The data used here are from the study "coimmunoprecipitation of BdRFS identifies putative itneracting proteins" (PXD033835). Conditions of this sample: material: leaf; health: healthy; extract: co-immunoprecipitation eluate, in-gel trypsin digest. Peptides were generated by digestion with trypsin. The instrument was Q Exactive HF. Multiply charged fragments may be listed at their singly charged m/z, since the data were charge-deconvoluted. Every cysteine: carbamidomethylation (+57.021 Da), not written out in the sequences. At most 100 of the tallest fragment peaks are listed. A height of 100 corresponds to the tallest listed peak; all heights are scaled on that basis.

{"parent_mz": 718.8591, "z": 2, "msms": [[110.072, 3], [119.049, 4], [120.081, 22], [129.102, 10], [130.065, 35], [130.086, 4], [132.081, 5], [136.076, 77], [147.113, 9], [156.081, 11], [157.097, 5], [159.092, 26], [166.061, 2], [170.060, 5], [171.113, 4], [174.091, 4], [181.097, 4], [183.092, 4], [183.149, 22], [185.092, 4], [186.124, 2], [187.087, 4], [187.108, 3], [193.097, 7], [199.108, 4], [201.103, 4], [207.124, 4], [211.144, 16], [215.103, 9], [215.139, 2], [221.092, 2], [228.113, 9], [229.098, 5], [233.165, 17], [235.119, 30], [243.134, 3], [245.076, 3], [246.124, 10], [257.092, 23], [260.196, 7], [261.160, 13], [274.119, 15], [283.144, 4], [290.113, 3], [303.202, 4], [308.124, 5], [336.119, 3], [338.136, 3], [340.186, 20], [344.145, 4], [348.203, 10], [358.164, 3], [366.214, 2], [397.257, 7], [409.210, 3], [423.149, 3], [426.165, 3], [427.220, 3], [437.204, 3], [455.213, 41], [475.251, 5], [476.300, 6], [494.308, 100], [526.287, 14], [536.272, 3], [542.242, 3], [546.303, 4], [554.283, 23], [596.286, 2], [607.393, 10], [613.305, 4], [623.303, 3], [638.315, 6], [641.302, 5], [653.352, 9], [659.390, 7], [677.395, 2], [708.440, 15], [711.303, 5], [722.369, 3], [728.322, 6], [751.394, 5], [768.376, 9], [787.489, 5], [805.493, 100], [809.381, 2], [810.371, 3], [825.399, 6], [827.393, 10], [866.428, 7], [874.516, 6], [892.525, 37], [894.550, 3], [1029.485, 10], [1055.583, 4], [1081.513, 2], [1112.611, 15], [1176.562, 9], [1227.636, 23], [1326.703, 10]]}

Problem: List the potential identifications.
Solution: LFFYDLYGDGVK
Confidence: fairly high, 95%

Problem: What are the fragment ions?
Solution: imm. F = 120.081; y1-H2O = 129.102; y1-NH3 = 130.086; imm. Y = 136.076; y1 = 147.113; a2 = 233.165; b2 = 261.160; y3 = 303.202; y5 = 475.251; y6 = 638.315; y7 = 751.394; y8 = 866.428; y9 = 1029.485; y10 = 1176.562

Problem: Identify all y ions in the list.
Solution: y1, y3, y5, y6, y7, y8, y9 and y10.

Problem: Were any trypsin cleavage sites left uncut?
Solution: Zero missed sites.